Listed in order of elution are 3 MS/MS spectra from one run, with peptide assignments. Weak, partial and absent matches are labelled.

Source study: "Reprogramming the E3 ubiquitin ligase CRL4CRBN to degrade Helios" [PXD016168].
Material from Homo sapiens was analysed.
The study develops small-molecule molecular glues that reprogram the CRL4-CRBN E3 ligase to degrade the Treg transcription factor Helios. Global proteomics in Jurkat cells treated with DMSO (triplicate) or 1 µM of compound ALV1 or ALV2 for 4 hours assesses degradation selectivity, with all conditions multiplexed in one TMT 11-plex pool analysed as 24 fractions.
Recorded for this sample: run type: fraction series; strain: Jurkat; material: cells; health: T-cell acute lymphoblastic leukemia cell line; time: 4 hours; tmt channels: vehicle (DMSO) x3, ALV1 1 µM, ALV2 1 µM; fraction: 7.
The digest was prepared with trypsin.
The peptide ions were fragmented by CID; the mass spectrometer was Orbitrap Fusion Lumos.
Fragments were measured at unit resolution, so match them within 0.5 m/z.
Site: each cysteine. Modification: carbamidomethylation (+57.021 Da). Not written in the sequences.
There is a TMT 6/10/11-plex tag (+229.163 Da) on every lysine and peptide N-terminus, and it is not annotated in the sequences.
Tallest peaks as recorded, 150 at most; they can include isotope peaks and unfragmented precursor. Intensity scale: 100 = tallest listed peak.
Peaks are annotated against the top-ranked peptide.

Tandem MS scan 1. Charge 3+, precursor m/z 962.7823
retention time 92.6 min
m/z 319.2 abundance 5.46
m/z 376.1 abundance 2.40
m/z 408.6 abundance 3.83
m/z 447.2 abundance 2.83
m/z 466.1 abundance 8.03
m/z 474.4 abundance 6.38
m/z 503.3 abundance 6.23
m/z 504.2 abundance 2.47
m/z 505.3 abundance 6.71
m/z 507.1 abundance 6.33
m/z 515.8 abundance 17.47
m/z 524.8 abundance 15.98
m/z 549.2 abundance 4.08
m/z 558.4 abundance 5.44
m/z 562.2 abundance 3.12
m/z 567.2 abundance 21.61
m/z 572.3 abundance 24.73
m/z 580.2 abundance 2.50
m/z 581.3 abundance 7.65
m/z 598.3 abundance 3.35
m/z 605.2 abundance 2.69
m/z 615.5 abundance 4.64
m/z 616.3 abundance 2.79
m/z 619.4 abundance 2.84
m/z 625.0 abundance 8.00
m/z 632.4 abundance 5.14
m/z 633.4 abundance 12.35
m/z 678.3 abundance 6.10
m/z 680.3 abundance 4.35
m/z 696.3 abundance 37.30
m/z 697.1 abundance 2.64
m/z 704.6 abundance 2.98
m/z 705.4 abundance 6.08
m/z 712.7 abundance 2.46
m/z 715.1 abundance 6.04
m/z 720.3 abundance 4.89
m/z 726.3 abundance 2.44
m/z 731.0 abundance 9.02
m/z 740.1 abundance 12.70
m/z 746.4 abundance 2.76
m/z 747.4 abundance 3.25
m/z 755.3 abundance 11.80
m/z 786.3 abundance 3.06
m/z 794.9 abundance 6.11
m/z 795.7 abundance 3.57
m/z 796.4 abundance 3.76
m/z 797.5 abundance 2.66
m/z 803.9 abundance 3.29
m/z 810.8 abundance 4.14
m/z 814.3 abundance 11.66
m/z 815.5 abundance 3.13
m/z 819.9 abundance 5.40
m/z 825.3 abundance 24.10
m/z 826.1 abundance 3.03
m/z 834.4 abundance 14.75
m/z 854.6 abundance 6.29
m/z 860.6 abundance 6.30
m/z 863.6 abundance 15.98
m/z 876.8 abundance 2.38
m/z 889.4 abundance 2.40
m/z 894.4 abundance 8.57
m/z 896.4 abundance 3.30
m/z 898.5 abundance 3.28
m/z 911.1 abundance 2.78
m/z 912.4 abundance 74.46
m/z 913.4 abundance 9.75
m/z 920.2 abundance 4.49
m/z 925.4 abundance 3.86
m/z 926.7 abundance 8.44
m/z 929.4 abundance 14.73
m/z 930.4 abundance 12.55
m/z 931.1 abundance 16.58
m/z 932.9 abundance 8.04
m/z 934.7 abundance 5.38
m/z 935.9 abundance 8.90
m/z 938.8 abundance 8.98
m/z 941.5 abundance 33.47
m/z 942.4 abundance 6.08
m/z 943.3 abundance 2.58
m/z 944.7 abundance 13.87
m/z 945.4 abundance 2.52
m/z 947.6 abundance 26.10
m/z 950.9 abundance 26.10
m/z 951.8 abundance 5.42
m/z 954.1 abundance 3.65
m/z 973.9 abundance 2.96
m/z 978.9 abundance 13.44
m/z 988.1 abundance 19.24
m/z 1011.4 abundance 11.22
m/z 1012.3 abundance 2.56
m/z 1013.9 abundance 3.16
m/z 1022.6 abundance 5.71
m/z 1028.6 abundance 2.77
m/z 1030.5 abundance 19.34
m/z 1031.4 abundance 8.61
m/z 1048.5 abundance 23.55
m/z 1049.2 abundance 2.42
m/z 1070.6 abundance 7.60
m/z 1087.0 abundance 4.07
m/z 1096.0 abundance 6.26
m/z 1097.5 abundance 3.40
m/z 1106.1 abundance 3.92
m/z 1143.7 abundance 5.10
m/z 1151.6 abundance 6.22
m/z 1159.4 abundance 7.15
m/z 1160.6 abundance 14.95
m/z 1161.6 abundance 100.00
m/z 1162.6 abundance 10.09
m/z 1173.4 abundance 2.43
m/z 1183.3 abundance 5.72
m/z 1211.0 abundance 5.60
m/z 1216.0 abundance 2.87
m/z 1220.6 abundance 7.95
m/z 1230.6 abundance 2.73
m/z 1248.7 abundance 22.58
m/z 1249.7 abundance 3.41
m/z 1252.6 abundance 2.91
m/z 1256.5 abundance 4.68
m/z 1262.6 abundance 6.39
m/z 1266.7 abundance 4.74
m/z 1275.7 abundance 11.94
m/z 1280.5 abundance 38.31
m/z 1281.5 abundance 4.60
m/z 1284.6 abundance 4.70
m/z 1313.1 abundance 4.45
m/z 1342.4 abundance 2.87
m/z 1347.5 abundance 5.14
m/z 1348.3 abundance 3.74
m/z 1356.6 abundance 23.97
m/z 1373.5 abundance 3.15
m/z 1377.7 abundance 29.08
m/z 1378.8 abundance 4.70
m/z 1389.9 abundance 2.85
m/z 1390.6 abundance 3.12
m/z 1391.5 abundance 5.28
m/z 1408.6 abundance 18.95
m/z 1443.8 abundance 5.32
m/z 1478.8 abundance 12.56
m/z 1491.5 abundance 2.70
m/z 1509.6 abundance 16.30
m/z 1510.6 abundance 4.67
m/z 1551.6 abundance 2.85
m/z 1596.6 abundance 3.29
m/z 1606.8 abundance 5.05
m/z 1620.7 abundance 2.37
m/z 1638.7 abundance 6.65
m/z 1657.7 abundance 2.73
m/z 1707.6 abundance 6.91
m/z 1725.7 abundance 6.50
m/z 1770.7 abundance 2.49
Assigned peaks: 1161.6 [b9] | 912.4 [y8] | 1280.5 [y12] | 696.3 [y6] | 1377.7 [b11] | 947.6 [b7] | 825.3 [y7] | 1356.6 [b24++] | 1048.5 [b8] | 1248.7 [b10] | 567.2 [y5] | 1030.5 [b8-H2O] | 988.1 [b17++] | 1408.6 [y13] | 1509.6 [y14] | 524.8 [b8++] | 863.6 [y16++] | 1160.6 [b20++] | 834.4 [b6] | 978.9 [b17-H2O++] | 740.1 [b12++] | 1478.8 [b12] | 633.4 [b4] | 1275.7 [b22-H2O++] | 755.3 [y14++] | 1011.4 [y9] | 1162.6 [b9 isotope] | 913.4 [y8 isotope] | 731.0 [b12-H2O++] | 938.8 [b16++] | 1031.4 [b8-H2O isotope] | 894.4 [y8-H2O] | 466.1 [y4] | 505.3 [b2] | 1725.7 [y16] | 1096.0 [b19++] | 678.3 [y6-H2O] | 319.2 [y3] | 819.9 [y15++] | 1606.8 [b13] | 720.3 [b5] | 1284.6 [b22++] | 1378.8 [b11 isotope] | 1510.6 [y14 isotope] | 1281.5 [y12 isotope] | 549.2 [y5-H2O] | 1249.7 [b10 isotope] | 803.9 [b13++] | 697.1 [y6 isotope] | 1012.3 [y9 isotope]
Best hit: FQGASNLTLSETQN[Ammonia-loss]GDVSEETM[Oxidation]GSR
Match confidence: moderate
Also possible: n/a

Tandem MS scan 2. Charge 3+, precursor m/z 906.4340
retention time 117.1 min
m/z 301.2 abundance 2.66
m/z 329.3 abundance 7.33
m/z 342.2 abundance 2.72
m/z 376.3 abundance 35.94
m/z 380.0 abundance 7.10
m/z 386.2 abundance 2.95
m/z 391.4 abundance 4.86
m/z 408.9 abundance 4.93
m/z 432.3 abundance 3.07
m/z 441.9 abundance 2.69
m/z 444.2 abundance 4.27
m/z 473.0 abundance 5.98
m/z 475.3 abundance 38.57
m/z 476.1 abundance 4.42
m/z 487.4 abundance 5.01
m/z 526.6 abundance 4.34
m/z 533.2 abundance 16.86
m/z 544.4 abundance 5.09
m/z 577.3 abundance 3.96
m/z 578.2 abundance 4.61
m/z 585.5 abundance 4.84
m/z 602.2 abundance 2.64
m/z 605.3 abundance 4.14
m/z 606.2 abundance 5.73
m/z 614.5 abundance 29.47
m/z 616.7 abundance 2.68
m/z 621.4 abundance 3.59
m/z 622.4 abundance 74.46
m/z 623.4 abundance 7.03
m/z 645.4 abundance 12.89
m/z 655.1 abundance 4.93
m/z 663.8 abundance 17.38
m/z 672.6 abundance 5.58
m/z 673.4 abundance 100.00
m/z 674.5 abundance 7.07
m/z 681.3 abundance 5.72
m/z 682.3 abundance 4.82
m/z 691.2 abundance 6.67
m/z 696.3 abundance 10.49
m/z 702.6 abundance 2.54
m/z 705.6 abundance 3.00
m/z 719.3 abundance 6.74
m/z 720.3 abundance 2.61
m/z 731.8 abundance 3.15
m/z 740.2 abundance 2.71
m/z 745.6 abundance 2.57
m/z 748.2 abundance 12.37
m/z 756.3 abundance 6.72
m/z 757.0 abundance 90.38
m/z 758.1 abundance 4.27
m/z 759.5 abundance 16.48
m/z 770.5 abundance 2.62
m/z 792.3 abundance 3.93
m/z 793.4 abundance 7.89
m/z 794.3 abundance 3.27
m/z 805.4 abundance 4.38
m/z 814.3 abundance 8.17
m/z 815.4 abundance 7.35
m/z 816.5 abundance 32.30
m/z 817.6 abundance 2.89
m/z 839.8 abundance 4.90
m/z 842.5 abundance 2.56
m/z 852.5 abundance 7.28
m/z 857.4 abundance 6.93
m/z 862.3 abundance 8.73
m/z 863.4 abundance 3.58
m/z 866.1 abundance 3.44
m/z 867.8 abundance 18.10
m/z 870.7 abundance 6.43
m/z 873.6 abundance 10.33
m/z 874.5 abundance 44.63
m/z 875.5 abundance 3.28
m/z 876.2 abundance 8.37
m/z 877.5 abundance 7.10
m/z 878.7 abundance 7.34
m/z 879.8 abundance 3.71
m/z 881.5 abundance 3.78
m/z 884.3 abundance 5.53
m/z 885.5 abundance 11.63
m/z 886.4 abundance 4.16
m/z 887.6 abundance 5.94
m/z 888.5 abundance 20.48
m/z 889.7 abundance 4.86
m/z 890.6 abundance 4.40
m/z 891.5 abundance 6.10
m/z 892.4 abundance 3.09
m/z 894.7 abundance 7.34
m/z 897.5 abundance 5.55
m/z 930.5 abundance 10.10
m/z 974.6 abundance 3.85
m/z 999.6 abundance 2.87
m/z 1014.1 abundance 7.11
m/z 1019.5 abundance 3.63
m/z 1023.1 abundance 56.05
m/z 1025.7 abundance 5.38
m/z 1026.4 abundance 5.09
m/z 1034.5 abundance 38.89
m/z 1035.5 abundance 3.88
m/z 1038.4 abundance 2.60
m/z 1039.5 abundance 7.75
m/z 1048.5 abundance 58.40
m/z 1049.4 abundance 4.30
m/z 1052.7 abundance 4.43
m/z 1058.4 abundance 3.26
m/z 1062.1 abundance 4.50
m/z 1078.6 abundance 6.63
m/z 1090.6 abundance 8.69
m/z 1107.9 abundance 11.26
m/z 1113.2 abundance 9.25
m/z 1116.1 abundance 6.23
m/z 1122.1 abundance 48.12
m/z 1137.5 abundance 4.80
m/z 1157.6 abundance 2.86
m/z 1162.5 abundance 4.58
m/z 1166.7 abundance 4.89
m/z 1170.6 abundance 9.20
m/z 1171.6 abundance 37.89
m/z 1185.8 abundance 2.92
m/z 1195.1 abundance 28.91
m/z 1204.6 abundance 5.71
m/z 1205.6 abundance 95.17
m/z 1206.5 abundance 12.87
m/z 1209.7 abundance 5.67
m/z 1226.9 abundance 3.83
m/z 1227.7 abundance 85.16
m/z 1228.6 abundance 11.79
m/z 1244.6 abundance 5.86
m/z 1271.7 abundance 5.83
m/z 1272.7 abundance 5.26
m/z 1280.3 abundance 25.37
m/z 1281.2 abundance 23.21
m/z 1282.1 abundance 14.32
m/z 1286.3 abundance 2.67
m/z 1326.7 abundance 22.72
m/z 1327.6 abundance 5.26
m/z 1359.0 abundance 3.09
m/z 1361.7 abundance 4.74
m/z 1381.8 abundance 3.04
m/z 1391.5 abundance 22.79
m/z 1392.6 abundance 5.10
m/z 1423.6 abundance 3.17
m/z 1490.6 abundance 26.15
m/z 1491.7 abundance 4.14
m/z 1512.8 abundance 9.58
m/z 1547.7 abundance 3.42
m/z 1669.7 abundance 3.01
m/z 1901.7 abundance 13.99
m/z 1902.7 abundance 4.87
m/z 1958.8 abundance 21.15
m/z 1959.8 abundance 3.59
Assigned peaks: 673.4 [b5] | 1205.6 [b9] | 757.0 [y12++] | 1227.7 [y10] | 622.4 [y3] | 1048.5 [b18++] | 1023.1 [y16++] | 1122.1 [b19++] | 475.3 [y2] | 1171.6 [b20++] | 376.3 [y1] | 816.5 [y5] | 614.5 [y10++] | 1195.1 [y20++] | 1490.6 [b11] | 1391.5 [b10] | 1326.7 [y11] | 1958.8 [b17] | 663.8 [y11++] | 759.5 [y4] | 1901.7 [b16] | 645.4 [a5] | 1206.5 [b9 isotope] | 1228.6 [y10 isotope] | 885.5 [y14-H2O++] | 696.3 [b10++] | 930.5 [b7] | 1512.8 [y12] | 1113.2 [b19-H2O++] | 1170.6 [y9] | 1090.6 [b8] | 814.3 [y13++ or b13-H2O++] | 329.3 [b1] | 674.5 [b5 isotope] | 623.4 [y3 isotope] | 1116.1 [y18++] | 1327.6 [y11 isotope] | 1392.6 [b10 isotope] | 544.4 [b4] | 487.4 [b3] | 1166.7 [y19++] | 1902.7 [b16 isotope] | 476.1 [y2 isotope] | 1491.7 [b11 isotope] | 974.6 [y15++] | 1959.8 [b17 isotope] | 1547.7 [b12] | 386.2 [b2] | 817.6 [y5 isotope] | 770.5 [b6]
Best hit: VGTGEPCCDWVGD[Dehydrated]EGAGHFVK
Match confidence: moderate
Also possible: VGTGEPCCDWVGDE[Dehydrated]GAGHFVK, very weak
Same sequence; the site is what is uncertain.

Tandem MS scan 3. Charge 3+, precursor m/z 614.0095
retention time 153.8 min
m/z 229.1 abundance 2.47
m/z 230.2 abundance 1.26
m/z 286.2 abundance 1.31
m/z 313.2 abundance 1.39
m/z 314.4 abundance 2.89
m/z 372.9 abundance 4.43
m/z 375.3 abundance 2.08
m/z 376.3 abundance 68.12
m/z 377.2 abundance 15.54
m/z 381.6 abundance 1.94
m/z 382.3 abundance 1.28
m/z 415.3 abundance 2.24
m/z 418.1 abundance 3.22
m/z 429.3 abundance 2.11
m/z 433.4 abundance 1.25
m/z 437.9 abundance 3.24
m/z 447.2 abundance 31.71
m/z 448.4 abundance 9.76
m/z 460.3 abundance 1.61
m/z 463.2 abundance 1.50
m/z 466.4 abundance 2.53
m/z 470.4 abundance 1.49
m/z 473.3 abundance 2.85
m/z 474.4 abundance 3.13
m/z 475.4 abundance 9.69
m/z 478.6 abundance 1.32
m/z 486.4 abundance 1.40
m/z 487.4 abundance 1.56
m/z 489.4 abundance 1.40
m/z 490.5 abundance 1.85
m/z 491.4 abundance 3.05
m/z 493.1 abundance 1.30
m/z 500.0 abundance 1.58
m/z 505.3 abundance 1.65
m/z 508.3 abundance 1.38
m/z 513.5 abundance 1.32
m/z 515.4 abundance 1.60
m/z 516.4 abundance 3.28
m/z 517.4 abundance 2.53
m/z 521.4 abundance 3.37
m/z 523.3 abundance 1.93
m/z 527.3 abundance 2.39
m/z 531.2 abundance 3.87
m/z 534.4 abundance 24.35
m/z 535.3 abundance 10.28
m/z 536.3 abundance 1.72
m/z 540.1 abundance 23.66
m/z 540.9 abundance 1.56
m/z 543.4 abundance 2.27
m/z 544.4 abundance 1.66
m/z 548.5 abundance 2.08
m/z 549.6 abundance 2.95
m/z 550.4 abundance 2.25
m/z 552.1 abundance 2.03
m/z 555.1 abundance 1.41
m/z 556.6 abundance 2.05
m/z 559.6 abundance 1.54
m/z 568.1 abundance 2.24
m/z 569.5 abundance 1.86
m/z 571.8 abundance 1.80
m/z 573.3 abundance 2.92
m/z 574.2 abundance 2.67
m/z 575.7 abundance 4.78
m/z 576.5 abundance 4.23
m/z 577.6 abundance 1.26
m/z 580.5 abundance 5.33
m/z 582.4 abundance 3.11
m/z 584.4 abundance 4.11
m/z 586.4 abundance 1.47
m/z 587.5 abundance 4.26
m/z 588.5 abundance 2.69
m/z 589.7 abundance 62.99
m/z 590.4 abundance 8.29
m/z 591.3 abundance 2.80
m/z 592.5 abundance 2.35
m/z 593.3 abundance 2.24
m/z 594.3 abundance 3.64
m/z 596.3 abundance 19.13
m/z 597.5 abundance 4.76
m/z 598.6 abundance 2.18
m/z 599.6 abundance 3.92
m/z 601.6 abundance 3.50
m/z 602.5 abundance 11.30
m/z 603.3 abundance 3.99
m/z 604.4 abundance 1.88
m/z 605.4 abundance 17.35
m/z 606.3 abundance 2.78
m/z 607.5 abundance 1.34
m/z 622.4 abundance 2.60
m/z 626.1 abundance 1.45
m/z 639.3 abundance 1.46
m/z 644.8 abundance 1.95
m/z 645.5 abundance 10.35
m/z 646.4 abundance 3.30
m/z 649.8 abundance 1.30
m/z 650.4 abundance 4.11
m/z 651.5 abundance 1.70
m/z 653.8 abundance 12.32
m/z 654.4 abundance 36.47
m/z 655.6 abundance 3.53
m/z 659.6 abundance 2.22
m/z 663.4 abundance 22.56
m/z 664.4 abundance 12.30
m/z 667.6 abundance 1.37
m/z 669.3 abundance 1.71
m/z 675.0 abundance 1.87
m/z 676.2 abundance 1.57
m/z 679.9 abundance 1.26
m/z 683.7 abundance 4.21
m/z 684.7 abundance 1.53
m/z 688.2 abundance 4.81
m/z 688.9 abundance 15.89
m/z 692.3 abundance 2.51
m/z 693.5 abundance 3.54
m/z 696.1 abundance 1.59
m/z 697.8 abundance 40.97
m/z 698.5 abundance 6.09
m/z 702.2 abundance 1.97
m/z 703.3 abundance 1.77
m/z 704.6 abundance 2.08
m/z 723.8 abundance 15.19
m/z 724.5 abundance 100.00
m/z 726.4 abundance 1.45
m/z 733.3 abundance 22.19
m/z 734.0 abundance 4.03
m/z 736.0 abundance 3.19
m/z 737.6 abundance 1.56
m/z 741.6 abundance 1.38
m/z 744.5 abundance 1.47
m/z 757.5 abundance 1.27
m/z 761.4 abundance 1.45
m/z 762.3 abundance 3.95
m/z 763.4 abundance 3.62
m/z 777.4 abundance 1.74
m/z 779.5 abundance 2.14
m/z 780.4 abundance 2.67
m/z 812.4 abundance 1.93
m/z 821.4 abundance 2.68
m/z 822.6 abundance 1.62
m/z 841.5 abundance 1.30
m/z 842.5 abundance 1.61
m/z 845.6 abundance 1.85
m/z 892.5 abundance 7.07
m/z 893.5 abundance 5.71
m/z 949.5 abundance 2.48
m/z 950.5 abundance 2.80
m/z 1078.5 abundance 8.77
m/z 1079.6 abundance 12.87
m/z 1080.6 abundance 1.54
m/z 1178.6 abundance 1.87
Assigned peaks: 376.3 [y1] | 589.7 [b9++] | 697.8 [b11++] | 447.2 [y2] | 534.4 [y3] | 540.1 [b8++] | 663.4 [y4] | 733.3 [b12++] | 605.4 [b3] | 377.2 [y1 isotope] | 723.8 [b12-H2O++] | 653.8 [b10++] | 535.3 [y3 isotope] | 448.4 [y2 isotope] | 475.4 [b7++] | 1078.5 [b8] | 892.5 [b6] | 606.3 [b3 isotope] | 692.3 [b4] | 949.5 [b7] | 779.5 [b5] | 429.3 [y2-H2O]
Best hit: S[Formyl]LFSSIGEVESAK
Match confidence: moderate
Also possible: SLFSS[Formyl]IGEVESAK, very weak
Same sequence; the site is what is uncertain.